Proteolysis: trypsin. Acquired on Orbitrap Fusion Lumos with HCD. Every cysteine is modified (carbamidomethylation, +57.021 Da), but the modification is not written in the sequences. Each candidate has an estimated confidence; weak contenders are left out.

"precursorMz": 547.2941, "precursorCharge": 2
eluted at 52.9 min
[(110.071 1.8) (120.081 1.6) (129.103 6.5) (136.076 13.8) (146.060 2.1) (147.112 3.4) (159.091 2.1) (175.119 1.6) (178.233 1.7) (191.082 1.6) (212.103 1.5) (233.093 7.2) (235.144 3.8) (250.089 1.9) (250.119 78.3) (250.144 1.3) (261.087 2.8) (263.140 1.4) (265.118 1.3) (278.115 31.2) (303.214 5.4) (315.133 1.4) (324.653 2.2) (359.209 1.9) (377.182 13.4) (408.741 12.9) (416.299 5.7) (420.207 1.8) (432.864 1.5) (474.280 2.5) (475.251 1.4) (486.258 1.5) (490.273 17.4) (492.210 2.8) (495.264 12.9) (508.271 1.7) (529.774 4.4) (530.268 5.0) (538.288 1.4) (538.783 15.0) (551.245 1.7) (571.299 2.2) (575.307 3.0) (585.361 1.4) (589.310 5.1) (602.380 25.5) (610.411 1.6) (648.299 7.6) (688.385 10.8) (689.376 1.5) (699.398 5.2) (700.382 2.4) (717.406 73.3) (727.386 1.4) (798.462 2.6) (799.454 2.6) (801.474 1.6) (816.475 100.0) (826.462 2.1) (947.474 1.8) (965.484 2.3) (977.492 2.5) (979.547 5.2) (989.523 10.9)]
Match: NYVDWIRK
Confidence: 99%
Next best: none found
Elemental formula: C51H76N14O13; Error: +1.8 ppm; Matched intensity: 80%; Cleavages seen: 7 of 7; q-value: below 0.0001; Observed mass: 1092.574 Da
Explained peaks:
  129.10 y1-18
  136.08 immonium Y
  147.11 y1
  159.09 immonium W
  235.14 internal-YV-28
  250.12 a2
  261.09 b2-17
  263.14 internal-YV
  278.12 b2
  303.21 y2
  359.21 y5^2+
  377.18 b3
  408.74 y6^2+
  416.30 y3
  490.27 y7^2+
  492.21 b4
  538.29 parent-18^2+
  538.78 parent-17^2+
  571.30 internal-DWIR
  602.38 y4
  699.40 y5-18
  700.38 y5-17
  717.41 y5
  798.46 y6-18
  799.45 y6-17
  816.48 y6
  947.47 b7
  979.55 y7